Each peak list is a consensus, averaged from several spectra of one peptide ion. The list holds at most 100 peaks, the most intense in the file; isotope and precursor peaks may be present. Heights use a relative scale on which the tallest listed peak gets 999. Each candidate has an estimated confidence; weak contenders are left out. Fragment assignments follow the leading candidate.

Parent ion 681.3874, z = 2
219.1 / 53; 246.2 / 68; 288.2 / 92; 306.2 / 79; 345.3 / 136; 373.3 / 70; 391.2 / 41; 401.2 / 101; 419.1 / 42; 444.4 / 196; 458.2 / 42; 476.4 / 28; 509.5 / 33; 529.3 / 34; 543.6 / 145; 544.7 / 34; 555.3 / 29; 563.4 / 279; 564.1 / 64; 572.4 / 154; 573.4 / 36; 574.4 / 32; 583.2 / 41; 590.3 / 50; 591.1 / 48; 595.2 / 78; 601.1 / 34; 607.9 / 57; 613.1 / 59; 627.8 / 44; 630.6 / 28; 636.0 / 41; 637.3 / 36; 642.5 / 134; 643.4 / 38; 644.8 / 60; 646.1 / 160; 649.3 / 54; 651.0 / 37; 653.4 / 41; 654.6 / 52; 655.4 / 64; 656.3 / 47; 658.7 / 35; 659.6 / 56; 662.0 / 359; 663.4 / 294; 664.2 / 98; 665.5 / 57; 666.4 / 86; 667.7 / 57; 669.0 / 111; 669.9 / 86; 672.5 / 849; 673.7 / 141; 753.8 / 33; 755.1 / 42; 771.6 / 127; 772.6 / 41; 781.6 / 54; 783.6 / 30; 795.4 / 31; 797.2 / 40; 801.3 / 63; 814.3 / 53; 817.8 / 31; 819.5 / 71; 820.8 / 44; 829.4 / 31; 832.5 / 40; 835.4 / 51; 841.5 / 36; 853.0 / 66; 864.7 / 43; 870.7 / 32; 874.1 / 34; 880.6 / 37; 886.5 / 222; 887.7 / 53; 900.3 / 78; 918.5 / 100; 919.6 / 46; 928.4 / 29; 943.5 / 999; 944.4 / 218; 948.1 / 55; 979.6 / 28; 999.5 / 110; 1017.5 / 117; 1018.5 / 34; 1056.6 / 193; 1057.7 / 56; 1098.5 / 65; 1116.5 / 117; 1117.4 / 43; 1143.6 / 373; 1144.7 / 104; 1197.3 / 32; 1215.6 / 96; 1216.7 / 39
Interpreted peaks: {"219.1": "b(2)", "246.2": "y(2)", "288.2": "b(3)-H2O", "306.2": "b(3)", "345.3": "y(3)", "391.2": "a(4)", "401.2": "b(4)-H2O", "444.4": "y(4)", "458.2": "b(5)-H2O", "476.4": "b(5)", "572.4": "y(11)++", "642.5": "y(6)", "643.4": "y(6) M+1", "672.5": "precursor-H2O++", "771.6": "y(7)", "772.6": "y(7) M+1", "801.3": "b(8)-H2O", "819.5": "b(8)", "886.5": "y(8)", "918.5": "b(9)", "919.6": "b(9) M+1", "943.5": "y(9)", "944.4": "y(9) M+1", "999.5": "b(10)-H2O", "1017.5": "b(10)", "1018.5": "b(10) M+1", "1056.6": "y(10)", "1057.7": "y(10) M+1", "1098.5": "b(11)-H2O", "1116.5": "b(11)", "1117.4": "b(11) M+1", "1143.6": "y(11)", "1144.7": "y(11) M+1", "1215.6": "b(12)", "1216.7": "b(12) M+1"}
Call: FASLGDEVVVVVK
Probability: 99%
Mods: none
Monoisotopic mass: 1360.7602 Da
Intensity explained: 55%
Cleavages seen: 11 of 12
Residues whose order the peaks leave open: F1-A2

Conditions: The sample is from Schizosaccharomyces pombe. The method of fragmentation was CID. Fragment tolerance: 0.5 m/z.